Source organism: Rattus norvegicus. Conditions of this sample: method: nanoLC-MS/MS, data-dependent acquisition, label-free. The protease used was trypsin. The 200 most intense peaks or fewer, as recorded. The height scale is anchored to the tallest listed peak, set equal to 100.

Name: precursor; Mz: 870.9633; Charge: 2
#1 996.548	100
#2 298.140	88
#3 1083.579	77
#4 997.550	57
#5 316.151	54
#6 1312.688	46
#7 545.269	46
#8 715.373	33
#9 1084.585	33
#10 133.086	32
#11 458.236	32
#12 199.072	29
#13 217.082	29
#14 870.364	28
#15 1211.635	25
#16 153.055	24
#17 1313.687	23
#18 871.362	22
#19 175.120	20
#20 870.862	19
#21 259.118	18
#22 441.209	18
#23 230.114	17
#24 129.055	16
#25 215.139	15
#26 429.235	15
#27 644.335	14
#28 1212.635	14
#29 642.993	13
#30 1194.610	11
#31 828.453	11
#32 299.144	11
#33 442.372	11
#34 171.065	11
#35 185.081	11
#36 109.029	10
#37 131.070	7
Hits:
1. DTVLTQSPALAVSPGER | 99%
Chemical formula: C74H125N21O27
Error: +3.8 ppm
Matched intensity: 79%
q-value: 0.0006
Precursor neutral mass: 1739.912 Da
Cleavage: one end was not made by the enzyme
Order taken from the database: D1-T2, P8-A9, P14-E16
Annotation: y1 (175.120), b2-H2O (199.072), internal-LT (215.139), b2 (217.082), internal-TQ (230.114), b3-H2O (298.140), b3-H2O isotope (299.144), b3 (316.151), b4 (429.235), y4-NH3 (441.209), y4 (458.236), y5 (545.269), y6 (644.335), y7 (715.373), y8 (828.453), y10 (996.548), y10 isotope (997.550), y11 (1083.579), y11 isotope (1084.585), y12-NH3 (1194.610), y12 (1211.635), y12 isotope (1212.635), y13 (1312.688), y13 isotope (1313.687)